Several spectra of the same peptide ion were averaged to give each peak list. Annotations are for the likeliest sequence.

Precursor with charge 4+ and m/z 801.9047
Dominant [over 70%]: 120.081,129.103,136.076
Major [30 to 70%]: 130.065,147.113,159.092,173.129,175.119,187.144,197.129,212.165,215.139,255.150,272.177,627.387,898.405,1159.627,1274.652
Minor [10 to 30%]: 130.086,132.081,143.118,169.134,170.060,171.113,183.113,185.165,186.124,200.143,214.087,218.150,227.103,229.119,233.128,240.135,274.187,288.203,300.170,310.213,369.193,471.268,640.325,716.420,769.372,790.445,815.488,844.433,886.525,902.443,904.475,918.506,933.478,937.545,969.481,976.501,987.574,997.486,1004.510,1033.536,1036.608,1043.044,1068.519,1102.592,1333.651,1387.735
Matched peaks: 120.081 is Imm-F | 129.103 is y1-H2O | 130.086 is y1-NH3 | 136.076 is Imm-Y | 147.113 is y1 | 159.092 is Imm-W | 183.113 is y3 2+ | 200.143 is y2-H2O | 218.150 is y2 | 240.135 is y5 2+ | 272.177 is a2 | 300.170 is b2 | 369.193 is b3-H2O | 902.443 is y25 3+ | 933.478 is y10-CH4SO | 997.486 is y10 | 1004.510 is y11-CH4SO | 1068.519 is y11
Putative peptide: WLSLPGETRPLILC[+57.0215]EYAHAM[+15.9949]GNSLGGFAK - very likely, 90%
Modified residues: carbamidomethylation on C14 and oxidation on M20
Molecular formula: C144H222N38O41S2
Protein match: Beta-galactosidase (lacZ, P00722)
Position in protein: 524-552
Organism: Escherichia coli
Order not fixed by the main ion series: W1-L2, S3-L4, P5-H18, M20-L24

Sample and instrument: The sample was taken from Escherichia coli. Fragmentation | HCD.